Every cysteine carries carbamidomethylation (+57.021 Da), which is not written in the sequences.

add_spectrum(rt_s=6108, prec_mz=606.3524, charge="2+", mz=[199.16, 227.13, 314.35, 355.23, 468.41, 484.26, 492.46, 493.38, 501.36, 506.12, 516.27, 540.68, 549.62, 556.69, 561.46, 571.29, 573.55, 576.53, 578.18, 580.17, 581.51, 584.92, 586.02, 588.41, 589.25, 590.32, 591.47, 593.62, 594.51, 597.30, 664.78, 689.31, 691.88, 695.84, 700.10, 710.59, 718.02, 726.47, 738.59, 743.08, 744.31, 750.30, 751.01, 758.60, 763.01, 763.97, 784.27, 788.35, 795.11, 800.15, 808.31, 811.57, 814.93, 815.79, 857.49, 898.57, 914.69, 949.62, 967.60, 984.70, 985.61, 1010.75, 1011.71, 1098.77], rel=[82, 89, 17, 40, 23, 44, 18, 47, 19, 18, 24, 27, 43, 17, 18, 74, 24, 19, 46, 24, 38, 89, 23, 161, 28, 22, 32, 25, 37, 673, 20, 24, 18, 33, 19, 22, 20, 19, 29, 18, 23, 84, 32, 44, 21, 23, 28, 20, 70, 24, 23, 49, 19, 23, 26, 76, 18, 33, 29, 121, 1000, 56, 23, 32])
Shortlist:
1. ILSSDDILSLK[Label:13C(6)15N(2)] [very strong]
Modified residues: a heavy SILAC label on K11
Elemental formula: C47[13C]6H94N10[15N]2O19
Mass error: +0.2 ppm
Share of listed intensity explained: 57%
Bond coverage: 8 of 10
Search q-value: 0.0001
Measured neutral mass: 1210.690 Da
Order taken from the database: S9-K11
Assignments: 985.61 -> y9, 597.30 -> parent-H2O++, 227.13 -> b2, 199.16 -> a2, 898.57 -> y8, 811.57 -> y7, 493.38 -> y9++, 355.23 -> y3, 581.51 -> y5, 1098.77 -> y10, 967.60 -> y9-H2O, 857.49 -> b8, 516.27 -> b5, 744.31 -> b7, 468.41 -> y4, 726.47 -> b7-H2O

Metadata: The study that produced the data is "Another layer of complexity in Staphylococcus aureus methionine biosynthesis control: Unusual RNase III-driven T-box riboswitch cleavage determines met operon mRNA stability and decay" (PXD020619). This sample is of Staphylococcus aureus subsp. aureus str. Newman origin. Peptides were generated by digestion with trypsin. The experiment used CID for fragmentation. Low-resolution MS/MS; allow 0.5 m/z on fragment masses.